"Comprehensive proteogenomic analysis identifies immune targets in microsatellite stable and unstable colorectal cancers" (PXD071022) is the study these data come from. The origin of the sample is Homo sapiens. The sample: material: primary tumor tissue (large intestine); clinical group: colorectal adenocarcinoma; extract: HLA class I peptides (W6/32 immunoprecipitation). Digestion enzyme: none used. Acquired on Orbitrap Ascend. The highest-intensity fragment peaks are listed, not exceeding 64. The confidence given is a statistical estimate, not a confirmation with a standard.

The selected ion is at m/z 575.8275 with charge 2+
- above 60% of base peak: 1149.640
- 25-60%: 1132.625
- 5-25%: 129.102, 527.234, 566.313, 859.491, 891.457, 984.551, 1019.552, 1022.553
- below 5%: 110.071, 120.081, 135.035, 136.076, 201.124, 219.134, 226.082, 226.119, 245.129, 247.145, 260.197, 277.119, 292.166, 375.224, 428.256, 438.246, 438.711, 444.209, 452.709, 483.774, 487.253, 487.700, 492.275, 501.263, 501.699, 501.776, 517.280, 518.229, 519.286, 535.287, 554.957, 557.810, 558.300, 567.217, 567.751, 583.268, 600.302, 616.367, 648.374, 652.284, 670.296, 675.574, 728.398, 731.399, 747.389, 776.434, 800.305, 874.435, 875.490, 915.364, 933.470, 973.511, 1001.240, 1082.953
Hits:
1) KYKDIQDKL, high
Modified residues: none | Chemical formula: C52H87N13O16 | Monoisotopic mass: 1149.6394 Da | Mass error: +0.9 ppm | Cleavages seen: 8 of 8 | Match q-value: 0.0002 | Taxon: Homo sapiens | Residues whose order the peaks leave open: none
Labelled peaks: 1019.552 -> b8, 891.457 -> b7, 1022.553 -> y8, 859.491 -> y7, 136.076 -> imm. Y, 260.197 -> y2, 731.399 -> y6, 776.434 -> b6, 292.166 -> b2, 616.367 -> y5, 517.280 -> b4-H2O, 535.287 -> b4, 375.224 -> y3, 648.374 -> b5, 874.435 -> b7-NH3